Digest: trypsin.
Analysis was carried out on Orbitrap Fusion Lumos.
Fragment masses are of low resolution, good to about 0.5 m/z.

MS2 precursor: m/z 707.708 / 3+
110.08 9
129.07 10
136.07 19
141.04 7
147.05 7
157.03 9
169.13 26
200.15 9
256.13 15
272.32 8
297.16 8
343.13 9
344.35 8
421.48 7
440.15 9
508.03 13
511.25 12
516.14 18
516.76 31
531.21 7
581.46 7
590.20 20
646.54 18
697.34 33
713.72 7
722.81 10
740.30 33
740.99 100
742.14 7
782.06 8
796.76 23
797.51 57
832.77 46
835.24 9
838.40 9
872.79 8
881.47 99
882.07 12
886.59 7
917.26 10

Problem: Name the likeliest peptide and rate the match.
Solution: EGSSPALSTLFPPPRAPGSPR (prob. 0.99)

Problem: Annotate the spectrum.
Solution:
y17++: 881.47
y16++: 832.77
y7 or y14++: 740.30
y13++: 697.34
y10++: 516.76
b2-H2O: 169.13
y15++ or b16-NH3++: 796.76
y11++: 590.20
y12++: 646.54
b3-H2O: 256.13
b6-H2O: 511.25
b18++: 882.07
b5-H2O: 440.15
b4-H2O: 343.13
y1-H2O: 157.03
y2: 272.32

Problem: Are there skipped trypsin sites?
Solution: 1 found, after R15.

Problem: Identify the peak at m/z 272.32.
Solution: The signal at m/z 272.32 is annotated y2: the last 2 residues (PR), charge 1+.

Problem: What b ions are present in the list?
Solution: b18.

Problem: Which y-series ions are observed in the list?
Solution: y2, y10, y11, y12, y13, y16 and y17.